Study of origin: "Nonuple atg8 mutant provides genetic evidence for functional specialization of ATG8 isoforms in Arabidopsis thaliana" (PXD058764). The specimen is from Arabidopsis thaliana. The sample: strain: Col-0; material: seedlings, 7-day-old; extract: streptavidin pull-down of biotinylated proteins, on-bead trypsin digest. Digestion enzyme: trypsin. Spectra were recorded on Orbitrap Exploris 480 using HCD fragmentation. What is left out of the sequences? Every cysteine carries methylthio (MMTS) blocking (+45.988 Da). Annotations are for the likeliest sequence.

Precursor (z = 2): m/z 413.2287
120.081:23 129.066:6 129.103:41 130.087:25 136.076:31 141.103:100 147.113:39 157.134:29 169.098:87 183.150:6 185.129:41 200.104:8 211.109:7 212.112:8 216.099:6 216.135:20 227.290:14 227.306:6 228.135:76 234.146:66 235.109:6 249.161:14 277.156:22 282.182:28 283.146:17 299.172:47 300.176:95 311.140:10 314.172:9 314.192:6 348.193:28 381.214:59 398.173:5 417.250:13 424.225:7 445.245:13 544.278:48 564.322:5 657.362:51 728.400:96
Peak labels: 141.10: a(2), 728.40: y(6), 169.10: b(2), 234.15: y(2), 381.21: y(3), 657.36: y(5), 544.28: y(4), 129.10: y(1)-H2O, 185.13: internal AL, 147.11: y(1), 136.08: Imm-Y, 157.13: internal AL-CO, 348.19: internal ALY, 282.18: b(3), 130.09: y(1)-NH3, 120.08: Imm-F, 277.16: internal LY, 216.14: y(2)-H2O, 283.15: internal YF-CO, 249.16: internal LY-CO, 417.25: a(4), 445.25: b(4), 311.14: internal YF, 424.23: internal LYF, 235.11: internal FS, 398.17: internal YFS
Suggested sequence: PALYFSK - 99%
Mods: none; Elemental formula: C41H60N8O10; Calculated mass: 824.4432 Da; Error: -0.5 ppm; Intensity explained: 75%; Backbone bonds with an ion: 6 of 6; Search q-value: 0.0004